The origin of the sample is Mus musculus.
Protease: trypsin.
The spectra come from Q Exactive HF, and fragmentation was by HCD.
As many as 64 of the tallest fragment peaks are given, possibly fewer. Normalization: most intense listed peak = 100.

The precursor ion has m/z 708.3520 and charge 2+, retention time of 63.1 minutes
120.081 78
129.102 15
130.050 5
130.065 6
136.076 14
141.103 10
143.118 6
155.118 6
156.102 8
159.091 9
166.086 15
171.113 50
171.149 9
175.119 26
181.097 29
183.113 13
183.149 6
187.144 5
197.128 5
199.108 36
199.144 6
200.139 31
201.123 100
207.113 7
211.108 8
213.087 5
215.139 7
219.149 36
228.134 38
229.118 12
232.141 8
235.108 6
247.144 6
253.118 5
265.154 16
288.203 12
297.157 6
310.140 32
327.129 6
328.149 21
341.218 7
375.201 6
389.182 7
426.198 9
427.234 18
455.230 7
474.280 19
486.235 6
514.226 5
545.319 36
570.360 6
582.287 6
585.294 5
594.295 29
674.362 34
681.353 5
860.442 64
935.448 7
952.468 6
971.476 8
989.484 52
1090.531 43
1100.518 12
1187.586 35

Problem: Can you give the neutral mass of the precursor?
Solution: 1414.689 Da, obtained as 2 × (m/z − 1.00728).

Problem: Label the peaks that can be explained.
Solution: 175.119 [y1], 288.203 [y2], 474.280 [y3], 545.319 [y4], 674.362 [y5], 860.442 [y6], 989.484 [y7], 1090.531 [y8], 1187.586 [y9], 594.295 [y9++], 229.118 [b2], 971.476 [y7-H2O], 486.235 [y7-H2O++], 585.294 [y9-H2O++], 211.108 [b2-H2O], 201.123 [a2], 171.113 [internal-PT-CO], 181.097 [internal-PT-H2O], 199.108 [internal-PT], 310.140 [internal-PTE-H2O], 328.149 [internal-PTE], 514.226 [internal-PTEW], 159.091 [W immonium]

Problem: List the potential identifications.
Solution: DIPTEWEAWIR [secure, 99%]